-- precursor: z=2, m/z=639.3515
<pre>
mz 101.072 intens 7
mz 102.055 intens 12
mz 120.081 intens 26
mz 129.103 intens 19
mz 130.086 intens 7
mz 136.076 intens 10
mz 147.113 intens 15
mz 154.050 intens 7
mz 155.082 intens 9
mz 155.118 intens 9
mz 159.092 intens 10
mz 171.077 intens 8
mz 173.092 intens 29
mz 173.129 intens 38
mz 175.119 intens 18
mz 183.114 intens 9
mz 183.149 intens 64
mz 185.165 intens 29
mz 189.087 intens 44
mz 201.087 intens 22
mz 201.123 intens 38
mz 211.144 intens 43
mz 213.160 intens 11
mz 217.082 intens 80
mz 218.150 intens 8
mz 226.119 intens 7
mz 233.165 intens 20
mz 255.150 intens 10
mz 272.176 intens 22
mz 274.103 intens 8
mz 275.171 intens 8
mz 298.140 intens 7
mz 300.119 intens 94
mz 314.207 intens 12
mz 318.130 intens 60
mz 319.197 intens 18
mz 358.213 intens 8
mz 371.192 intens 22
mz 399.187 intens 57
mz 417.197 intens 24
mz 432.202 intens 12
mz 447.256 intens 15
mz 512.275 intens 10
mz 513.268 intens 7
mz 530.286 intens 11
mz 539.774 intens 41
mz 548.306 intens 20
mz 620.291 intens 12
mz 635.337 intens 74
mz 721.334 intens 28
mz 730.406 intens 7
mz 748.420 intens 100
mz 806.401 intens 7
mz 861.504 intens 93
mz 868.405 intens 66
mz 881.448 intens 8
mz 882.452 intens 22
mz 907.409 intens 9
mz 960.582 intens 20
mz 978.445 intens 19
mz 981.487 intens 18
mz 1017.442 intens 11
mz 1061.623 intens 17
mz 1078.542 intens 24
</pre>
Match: SETVIISTGATAK
Estimated confidence: 99%
Elemental formula: C54H96N14O21
Share of listed intensity explained: 58%
Cleavages seen: 10 of 12
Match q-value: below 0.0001
Species: Myxococcus xanthus
Neutral mass: 1276.688 Da
Matched peaks:
<pre>
mz 101.072 intens 7 none
mz 102.055 intens 12 imm E
mz 120.081 intens 26 none
mz 129.103 intens 19 y1-H2O
mz 130.086 intens 7 y1-NH3
mz 136.076 intens 10 none
mz 147.113 intens 15 y1
mz 154.050 intens 7 none
mz 155.082 intens 9 AT-H2O internal
mz 155.118 intens 9 none
mz 159.092 intens 10 none
mz 171.077 intens 8 none
mz 173.092 intens 29 AT internal
mz 173.129 intens 38 none
mz 175.119 intens 18 none
mz 183.114 intens 9 none
mz 183.149 intens 64 none
mz 185.165 intens 29 VI-CO internal
mz 189.087 intens 44 a2
mz 201.087 intens 22 none
mz 201.123 intens 38 y2-NH3
mz 211.144 intens 43 none
mz 213.160 intens 11 VI internal
mz 217.082 intens 80 b2
mz 218.150 intens 8 y2
mz 226.119 intens 7 none
mz 233.165 intens 20 none
mz 255.150 intens 10 none
mz 272.176 intens 22 none
mz 274.103 intens 8 none
mz 275.171 intens 8 none
mz 298.140 intens 7 none
mz 300.119 intens 94 b3-H2O
mz 314.207 intens 12 TVI internal
mz 318.130 intens 60 b3
mz 319.197 intens 18 y3
mz 358.213 intens 8 none
mz 371.192 intens 22 none
mz 399.187 intens 57 b4-H2O
mz 417.197 intens 24 b4
mz 432.202 intens 12 none
mz 447.256 intens 15 y5
mz 512.275 intens 10 b5-H2O
mz 513.268 intens 7 none
mz 530.286 intens 11 b5
mz 539.774 intens 41 none
mz 548.306 intens 20 y6
mz 620.291 intens 12 none
mz 635.337 intens 74 y7
mz 721.334 intens 28 none
mz 730.406 intens 7 b7
mz 748.420 intens 100 y8
mz 806.401 intens 7 none
mz 861.504 intens 93 y9
mz 868.405 intens 66 none
mz 881.448 intens 8 none
mz 882.452 intens 22 none
mz 907.409 intens 9 none
mz 960.582 intens 20 y10
mz 978.445 intens 19 none
mz 981.487 intens 18 none
mz 1017.442 intens 11 none
mz 1061.623 intens 17 y11
mz 1078.542 intens 24 none
</pre>

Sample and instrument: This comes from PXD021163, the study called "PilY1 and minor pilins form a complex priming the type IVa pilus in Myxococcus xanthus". Taxonomy: Myxococcus xanthus DK 1622. The sample: strain: DK1622 derivative. The proteins underwent trypsin digestion. The mass spectrometer was Q Exactive.